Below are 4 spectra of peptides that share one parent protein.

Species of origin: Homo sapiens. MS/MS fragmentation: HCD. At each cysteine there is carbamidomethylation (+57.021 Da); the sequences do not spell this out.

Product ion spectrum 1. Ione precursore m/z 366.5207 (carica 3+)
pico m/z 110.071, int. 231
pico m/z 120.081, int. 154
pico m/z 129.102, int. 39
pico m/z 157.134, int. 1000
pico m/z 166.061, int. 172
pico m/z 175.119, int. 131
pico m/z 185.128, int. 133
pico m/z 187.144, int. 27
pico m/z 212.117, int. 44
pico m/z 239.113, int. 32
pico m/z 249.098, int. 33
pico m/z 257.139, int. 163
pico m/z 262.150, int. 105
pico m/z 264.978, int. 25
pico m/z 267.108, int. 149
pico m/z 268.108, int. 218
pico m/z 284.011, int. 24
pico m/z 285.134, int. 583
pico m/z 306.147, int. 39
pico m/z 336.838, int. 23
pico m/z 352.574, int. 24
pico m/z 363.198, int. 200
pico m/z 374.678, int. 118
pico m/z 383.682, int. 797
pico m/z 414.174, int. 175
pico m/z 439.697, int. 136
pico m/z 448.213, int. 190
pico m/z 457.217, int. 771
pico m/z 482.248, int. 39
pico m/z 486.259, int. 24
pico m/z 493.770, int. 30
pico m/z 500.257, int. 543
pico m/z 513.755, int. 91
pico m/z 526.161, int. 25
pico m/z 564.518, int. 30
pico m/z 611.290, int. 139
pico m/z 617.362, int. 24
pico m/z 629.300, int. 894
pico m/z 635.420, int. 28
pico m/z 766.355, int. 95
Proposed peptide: AIFHEHTSR
Match probability: 99%
Runners-up: none close
Marked peaks:
110.071	imm. H
120.081	imm. F
157.134	a2
175.119	y1
185.128	b2
239.113	internal HT
249.098	internal HE-H2O
257.139	internal FH-CO
262.150	y2
267.108	internal HE
285.134	internal FH
306.147	y5-H2O²⁺
363.198	y3
374.678	y6-H2O²⁺
383.682	y6²⁺
414.174	internal FHE
448.213	y7-H2O²⁺
457.217	y7²⁺
482.248	y4-H2O
500.257	y4
513.755	y8²⁺
611.290	y5-H2O
629.300	y5
766.355	y6

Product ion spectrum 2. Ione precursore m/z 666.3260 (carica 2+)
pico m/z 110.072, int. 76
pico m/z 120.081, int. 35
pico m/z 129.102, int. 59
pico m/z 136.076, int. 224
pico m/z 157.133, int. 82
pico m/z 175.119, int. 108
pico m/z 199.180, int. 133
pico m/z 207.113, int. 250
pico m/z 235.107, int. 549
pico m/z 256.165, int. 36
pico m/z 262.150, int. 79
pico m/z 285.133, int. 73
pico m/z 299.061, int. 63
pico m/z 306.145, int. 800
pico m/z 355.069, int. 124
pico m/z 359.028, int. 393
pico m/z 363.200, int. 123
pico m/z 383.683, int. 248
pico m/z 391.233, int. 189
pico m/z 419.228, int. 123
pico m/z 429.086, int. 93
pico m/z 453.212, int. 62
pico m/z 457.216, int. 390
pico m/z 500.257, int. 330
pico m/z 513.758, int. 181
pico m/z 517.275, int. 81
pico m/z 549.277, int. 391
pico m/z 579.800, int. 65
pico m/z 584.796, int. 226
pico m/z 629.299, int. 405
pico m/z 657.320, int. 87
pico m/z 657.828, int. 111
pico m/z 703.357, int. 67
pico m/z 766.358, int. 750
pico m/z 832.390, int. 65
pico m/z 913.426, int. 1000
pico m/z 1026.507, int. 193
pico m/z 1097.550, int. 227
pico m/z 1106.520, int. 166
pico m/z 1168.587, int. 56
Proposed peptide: YAAIFHEHTSR
Match probability: 99%
Runners-up: none close
Marked peaks:
110.072	imm. H
120.081	imm. F
136.076	imm. Y
175.119	y1
207.113	a2
235.107	b2
256.165	internal AAI
262.150	y2
285.133	internal FH
306.145	b3
363.200	y3
383.683	y6²⁺
391.233	a4
419.228	b4
457.216	y7²⁺
500.257	y4
513.758	y8²⁺
549.277	y9²⁺
584.796	y10²⁺
629.299	y5
657.320	parent-H2O²⁺
703.357	b6
766.358	y6
832.390	b7
913.426	y7
1026.507	y8
1097.550	y9
1168.587	y10

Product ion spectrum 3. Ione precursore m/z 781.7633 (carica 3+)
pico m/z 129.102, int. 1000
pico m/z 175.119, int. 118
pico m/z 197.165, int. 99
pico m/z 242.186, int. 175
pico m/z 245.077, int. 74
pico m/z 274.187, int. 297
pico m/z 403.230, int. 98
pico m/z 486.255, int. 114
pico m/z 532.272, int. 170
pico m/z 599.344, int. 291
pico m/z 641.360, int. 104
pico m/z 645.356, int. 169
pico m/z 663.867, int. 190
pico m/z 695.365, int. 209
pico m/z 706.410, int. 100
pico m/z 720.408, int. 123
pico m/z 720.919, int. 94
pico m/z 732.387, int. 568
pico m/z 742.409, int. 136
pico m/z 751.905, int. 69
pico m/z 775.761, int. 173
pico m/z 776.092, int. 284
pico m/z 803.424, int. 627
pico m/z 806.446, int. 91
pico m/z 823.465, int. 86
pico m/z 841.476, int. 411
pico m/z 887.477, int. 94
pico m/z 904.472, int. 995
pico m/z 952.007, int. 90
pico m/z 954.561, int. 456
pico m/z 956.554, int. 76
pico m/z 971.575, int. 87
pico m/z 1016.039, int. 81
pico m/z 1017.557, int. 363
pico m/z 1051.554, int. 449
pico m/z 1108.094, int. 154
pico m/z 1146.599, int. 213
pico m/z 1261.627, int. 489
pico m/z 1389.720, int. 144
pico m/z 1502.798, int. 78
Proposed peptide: KIAQEATVLKDELTASLEEVR
Match probability: 99%
Runners-up: none close
Marked peaks:
175.119	y1
242.186	b2
245.077	internal DE
274.187	y2
403.230	y3
486.255	internal LKDE
532.272	y4
599.344	b11²⁺
641.360	b6
645.356	y5
663.867	b12²⁺
695.365	y12²⁺
720.408	b13²⁺
732.387	y6
742.409	b7
751.905	y13²⁺
775.761	parent-H2O³⁺
776.092	parent-NH3³⁺
803.424	y7
806.446	b15²⁺
823.465	b8-H2O
841.476	b8
887.477	y16²⁺
904.472	y8
952.007	y17²⁺
954.561	b9
1016.039	y18²⁺
1017.557	y9
1051.554	y19²⁺
1108.094	y20²⁺
1146.599	y10
1261.627	y11
1389.720	y12
1502.798	y13

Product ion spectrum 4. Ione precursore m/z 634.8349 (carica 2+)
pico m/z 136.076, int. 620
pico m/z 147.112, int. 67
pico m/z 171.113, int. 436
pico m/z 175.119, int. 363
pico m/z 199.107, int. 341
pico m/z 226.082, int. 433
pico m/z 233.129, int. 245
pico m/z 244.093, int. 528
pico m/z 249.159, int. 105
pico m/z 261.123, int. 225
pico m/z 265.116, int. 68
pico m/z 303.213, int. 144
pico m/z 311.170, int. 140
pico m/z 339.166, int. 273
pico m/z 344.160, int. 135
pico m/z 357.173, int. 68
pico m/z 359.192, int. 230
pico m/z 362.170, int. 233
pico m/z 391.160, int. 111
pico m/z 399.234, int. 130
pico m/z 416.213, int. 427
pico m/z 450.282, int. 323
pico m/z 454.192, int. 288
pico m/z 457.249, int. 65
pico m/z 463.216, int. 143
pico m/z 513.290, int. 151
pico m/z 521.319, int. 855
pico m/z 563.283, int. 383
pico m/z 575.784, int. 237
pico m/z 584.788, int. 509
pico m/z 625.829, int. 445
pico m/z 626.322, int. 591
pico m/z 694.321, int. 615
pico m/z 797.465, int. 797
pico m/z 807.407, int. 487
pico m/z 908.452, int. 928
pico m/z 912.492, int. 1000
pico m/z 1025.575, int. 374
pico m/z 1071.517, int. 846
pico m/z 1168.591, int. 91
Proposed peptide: ENLDYLAFKR
Match probability: 99%
Runners-up: none close
Marked peaks:
136.076	imm. Y
175.119	y1
226.082	b2-H2O
244.093	b2
303.213	y2
339.166	b3-H2O
357.173	b3
399.234	y6²⁺
450.282	y3
454.192	b4-H2O
463.216	internal DYLA
513.290	y8²⁺
521.319	y4
625.829	parent-H2O²⁺
626.322	parent-NH3²⁺
797.465	y6
912.492	y7
1025.575	y8

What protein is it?
Catenin alpha-3 (CTNNA3, Q9UI47).

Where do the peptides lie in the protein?
KIAQEATVLKDELTASLEEVR (75-95), ENLDYLAFKR (182-191), YAAIFHEHTSR (414-424), AIFHEHTSR (416-424).

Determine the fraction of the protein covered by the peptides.
Sequence coverage: 42/895 residues, 5%.